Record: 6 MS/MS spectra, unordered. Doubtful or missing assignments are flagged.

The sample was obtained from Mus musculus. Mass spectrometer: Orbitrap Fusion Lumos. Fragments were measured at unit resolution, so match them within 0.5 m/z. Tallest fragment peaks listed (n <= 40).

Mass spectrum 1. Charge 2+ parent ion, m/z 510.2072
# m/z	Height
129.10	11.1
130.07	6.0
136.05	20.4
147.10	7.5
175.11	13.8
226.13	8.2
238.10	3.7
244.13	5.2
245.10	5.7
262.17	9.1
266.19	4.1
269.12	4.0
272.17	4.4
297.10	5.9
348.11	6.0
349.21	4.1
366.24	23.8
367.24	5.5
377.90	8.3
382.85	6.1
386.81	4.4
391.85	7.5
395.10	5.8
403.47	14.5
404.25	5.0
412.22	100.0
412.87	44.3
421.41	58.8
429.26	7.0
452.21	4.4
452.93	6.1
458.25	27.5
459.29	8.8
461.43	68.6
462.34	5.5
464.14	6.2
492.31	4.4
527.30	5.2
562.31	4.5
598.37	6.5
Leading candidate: S[Phospho]RAS[Phospho]PVSR
Assignment confidence: confident, 99%
Runners-up: none found
Peak identities: 175.11 (y1); 262.17 (y2); 458.25 (y4); 395.10 (b3); 562.31 (b4); 244.13 (y2-H2O); 245.10 (y2-NH3); 527.30 (y5-H3PO4); 598.37 (y6-H3PO4); 226.13 (b2-H3PO4); 297.10 (b3-H3PO4); 464.14 (b4-H3PO4); 377.90 (y7-H3PO4++ or b3-NH3); 461.43 (precursor-H3PO4++); 459.29 (y4 13C)

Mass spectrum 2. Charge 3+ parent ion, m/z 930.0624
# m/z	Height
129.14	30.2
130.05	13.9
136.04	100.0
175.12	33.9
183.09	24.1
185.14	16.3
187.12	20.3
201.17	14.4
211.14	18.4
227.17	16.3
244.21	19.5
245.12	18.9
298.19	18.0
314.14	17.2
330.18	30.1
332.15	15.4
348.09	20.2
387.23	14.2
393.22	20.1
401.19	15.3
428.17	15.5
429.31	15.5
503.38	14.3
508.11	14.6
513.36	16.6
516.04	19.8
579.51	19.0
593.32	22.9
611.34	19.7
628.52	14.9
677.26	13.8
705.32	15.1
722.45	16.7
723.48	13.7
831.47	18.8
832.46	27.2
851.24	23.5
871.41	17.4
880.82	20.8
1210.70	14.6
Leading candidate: no reliable match

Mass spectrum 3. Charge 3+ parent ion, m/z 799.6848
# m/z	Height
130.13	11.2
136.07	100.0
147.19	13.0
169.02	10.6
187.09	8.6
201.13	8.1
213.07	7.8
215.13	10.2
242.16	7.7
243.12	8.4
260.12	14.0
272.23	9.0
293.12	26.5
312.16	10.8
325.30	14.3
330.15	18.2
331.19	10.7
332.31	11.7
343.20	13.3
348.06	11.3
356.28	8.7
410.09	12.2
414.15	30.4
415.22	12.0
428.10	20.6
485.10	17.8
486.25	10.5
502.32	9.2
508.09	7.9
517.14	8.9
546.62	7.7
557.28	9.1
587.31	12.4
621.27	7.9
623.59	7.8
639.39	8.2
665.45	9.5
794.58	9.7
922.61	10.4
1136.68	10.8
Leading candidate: S[Phospho]M[Oxidation]DSSDLSDGAVTLQEYLELK
Assignment confidence: possible, 50%
Runners-up: SM[Oxidation]DSSDLS[Phospho]DGAVTLQEYLELK (unlikely, 20%); SM[Oxidation]DS[Phospho]SDLSDGAVTLQEYLELK (unlikely, 10%); SM[Oxidation]DSS[Phospho]DLSDGAVTLQEYLELK (unlikely, 10%)
The peaks do not settle the modification site.
Peak identities under the best match: 147.19 (y1); 260.12 (y2); 502.32 (y4); 665.45 (y5); 794.58 (y6); 922.61 (y7); 1136.68 (y9); 517.14 (b4); 546.62 (b10++); 130.13 (y1-NH3); 242.16 (y2-H2O); 621.27 (b6-H3PO4); 136.07 (Y immonium)

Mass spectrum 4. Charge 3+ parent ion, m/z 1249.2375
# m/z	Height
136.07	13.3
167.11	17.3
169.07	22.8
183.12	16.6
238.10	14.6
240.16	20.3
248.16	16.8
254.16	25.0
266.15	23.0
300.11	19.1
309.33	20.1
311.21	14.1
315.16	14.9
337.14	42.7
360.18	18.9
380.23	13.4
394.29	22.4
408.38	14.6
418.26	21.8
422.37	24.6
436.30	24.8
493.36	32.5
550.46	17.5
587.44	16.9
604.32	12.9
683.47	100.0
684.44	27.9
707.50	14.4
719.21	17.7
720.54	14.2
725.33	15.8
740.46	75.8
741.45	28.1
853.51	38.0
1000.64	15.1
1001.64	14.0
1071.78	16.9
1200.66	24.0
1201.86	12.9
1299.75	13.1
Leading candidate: unknown

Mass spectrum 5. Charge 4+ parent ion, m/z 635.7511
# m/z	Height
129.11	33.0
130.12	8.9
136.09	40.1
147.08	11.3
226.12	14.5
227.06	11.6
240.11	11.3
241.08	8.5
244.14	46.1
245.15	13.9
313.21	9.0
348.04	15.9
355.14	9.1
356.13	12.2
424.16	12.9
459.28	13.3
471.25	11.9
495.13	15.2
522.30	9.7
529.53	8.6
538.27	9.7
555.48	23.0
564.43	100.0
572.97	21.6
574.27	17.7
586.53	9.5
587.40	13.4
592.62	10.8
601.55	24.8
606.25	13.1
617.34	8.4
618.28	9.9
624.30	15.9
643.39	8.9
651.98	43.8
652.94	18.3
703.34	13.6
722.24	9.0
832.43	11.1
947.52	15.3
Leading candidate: no confident match

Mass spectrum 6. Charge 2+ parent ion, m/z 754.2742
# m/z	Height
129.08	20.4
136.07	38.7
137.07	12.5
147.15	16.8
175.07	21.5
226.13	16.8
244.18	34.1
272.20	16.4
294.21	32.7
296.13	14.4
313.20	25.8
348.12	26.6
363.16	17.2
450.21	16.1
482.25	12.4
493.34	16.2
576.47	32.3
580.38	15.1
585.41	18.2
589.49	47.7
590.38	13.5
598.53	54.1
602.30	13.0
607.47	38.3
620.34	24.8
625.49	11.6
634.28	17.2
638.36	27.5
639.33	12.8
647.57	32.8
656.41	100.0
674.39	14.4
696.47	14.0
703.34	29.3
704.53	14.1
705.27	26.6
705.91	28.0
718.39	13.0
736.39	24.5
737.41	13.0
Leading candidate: RHS[Phospho]SPSSPT[Phospho]S[Phospho]PK
Assignment confidence: unlikely, 15%
Runners-up: RHSS[Phospho]PSSPT[Phospho]S[Phospho]PK (unlikely, 15%); RHSSPSS[Phospho]PT[Phospho]S[Phospho]PK (unlikely, 10%); RHS[Phospho]SPSS[Phospho]PTS[Phospho]PK (unlikely, 10%)
The peaks do not settle the modification site.
Peak identities under the best match: 147.15 (y1); 244.18 (y2); 294.21 (b2); 226.13 (y2-H2O); 313.20 (y3-H3PO4); 363.16 (b3-H3PO4); 450.21 (b4-H3PO4); 634.28 (b6-H3PO4); 129.08 (a1 or y1-H2O); 705.27 (precursor-H3PO4++)